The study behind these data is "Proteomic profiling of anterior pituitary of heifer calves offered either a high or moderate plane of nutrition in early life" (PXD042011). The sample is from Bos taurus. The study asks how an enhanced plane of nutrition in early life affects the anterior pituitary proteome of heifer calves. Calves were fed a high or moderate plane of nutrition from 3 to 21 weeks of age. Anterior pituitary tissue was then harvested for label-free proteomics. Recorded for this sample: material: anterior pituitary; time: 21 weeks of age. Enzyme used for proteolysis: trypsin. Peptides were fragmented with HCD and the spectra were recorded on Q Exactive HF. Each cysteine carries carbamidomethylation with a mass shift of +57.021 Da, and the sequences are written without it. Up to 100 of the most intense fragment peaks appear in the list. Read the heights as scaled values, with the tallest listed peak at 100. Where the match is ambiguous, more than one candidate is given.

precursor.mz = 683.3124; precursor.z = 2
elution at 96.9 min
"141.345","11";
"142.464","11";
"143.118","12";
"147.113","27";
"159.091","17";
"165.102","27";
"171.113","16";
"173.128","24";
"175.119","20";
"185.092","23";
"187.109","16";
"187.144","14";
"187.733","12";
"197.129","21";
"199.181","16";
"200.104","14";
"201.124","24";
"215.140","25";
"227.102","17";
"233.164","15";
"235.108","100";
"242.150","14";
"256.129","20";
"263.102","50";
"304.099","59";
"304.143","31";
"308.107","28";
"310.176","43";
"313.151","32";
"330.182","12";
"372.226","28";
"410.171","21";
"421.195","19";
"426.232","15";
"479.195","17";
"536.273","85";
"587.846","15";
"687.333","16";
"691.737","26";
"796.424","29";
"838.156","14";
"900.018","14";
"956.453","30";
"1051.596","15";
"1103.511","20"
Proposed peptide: DFFCLFPEYK (99%)
PTMs: only the fixed ones | Elemental formula: C67H88N12O17S | Matched intensity: 34% | Cleavages seen: 6 of 9 | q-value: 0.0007 | Order not fixed by the main ion series: D1-F2, L5-F6, P7-E8
Fragment assignments: 147.113 -> y1 | 235.108 -> a2 | 263.102 -> b2 | 310.176 -> y2 | 410.171 -> b3 | 536.273 -> y4 | 796.424 -> y6 | 956.453 -> y7